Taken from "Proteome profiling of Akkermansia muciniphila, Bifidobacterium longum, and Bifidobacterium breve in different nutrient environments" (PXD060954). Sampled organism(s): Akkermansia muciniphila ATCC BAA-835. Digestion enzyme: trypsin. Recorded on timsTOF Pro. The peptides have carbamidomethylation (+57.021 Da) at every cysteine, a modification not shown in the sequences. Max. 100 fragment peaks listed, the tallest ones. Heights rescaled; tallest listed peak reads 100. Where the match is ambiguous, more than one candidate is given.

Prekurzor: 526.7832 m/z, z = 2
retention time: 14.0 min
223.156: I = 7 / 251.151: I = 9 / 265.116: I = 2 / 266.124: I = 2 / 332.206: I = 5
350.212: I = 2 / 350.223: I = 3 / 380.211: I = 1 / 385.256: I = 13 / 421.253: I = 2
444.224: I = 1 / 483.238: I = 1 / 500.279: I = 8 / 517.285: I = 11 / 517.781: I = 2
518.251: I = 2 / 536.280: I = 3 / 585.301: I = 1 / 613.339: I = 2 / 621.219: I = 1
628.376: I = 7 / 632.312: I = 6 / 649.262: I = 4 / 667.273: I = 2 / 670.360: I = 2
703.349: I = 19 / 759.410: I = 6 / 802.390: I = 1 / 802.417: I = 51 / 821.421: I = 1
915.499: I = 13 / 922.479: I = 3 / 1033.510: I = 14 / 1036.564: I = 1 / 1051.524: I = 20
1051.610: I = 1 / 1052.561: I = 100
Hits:
1) HLVADWVGR, probability 99%
Molecular formula: C48H73N15O12; Theoretical neutral mass: 1051.5563 Da; Intensity explained: 70%; Bond coverage: 6 of 8; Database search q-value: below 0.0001; Protein match: N-acetyltransferase domain-containing protein (Amuc_0249, B2UME3); Residues: 37-45; Organism: Akkermansia muciniphila; Observed mass: 1051.552 Da
Fragment matches:
- a2, 223.156
- b2, 251.151
- b3-H2O, 332.206
- b4, 421.253
- y4, 517.285
- prec-H2O++, 517.781
- b5, 536.280
- y5, 632.312
- y6, 703.349
- y7, 802.417
- b7, 821.421
- y8, 915.499
- prec, 1052.561